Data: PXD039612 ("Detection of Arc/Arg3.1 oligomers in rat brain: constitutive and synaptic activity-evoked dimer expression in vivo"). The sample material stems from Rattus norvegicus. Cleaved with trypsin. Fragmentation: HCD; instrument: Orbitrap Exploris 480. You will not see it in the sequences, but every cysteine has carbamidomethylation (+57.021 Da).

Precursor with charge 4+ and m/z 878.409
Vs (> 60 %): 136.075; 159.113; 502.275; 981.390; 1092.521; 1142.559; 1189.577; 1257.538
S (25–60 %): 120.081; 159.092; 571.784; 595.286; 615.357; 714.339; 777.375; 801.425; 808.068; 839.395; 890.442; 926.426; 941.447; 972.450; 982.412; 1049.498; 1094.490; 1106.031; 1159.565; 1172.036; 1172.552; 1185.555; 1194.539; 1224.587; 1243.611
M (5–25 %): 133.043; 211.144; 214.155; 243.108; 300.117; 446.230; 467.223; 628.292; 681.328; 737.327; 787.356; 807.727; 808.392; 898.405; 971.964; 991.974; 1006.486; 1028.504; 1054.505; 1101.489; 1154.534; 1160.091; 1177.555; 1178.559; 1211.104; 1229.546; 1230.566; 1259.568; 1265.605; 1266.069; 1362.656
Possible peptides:
* RSDSYQEDIYPM(+15.99)TPGTEPALTPDEWLGGVNR | 0.90
Mods: oxidation on M12
Calculated monoisotopic mass: 3509.6045 Da
Explained intensity: 33%
Bonds covered: 9 of 30
Observed mass: 3509.607 Da
Order not shown by the fragments: R1-Q6, E7-D8, P11-L20, P22-E24, G27-R31
Explained peaks: imm. Y = 136.075, imm. W = 159.092, y(5) = 502.275, y(10)++ = 571.784, y(6) = 615.357, b(6) = 737.327, y(7) = 801.425, b(8) = 981.390, b(9) = 1094.490, y(10) = 1142.559, a(10) = 1229.546, y(11) = 1243.611, b(10) = 1257.538, y(23)++ = 1265.605